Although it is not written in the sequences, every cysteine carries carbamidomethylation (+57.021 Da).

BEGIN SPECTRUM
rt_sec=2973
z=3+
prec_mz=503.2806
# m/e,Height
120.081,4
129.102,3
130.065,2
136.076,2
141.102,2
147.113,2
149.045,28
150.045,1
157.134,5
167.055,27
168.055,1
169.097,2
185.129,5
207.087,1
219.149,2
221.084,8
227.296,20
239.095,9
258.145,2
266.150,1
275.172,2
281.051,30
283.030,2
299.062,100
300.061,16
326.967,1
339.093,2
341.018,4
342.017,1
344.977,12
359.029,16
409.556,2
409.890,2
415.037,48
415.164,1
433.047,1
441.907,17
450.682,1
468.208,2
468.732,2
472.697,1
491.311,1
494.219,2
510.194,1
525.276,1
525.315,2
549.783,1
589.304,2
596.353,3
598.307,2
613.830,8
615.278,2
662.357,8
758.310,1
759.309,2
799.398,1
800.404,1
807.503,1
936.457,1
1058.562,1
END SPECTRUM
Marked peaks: 147.113 y1 +K | 275.172 y2 +Q | 525.315 y4 +HI | 596.353 y5 +A | 1058.562 y9 | 613.830 y11^2 +PA | 409.556 y11^3 | 662.357 y12^2 +P | 441.907 y12^3 | 185.129 b2 +IA | 799.398 b8 | 129.102 y1-18 | 258.145 y2-17 | 157.134 a2 | 120.081 imm F | 409.890 y11^3+i | 800.404 b8+i
Hits:
* IAPPASDFLAHIQK, 0.90
PTMs: none
Mass error: +0.3 ppm
Intensity explained: 16%
Species: Homo sapiens
Observed mass: 1506.820 Da
Order not shown by the fragments: I1-A2, P4-A5, S6-F8, H11-I12

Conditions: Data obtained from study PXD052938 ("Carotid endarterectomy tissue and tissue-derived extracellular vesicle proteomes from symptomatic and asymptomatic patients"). Biological source: Homo sapiens. Enzymatic digestion was performed using trypsin. Instrument = Orbitrap Exploris 480; fragmentation = HCD.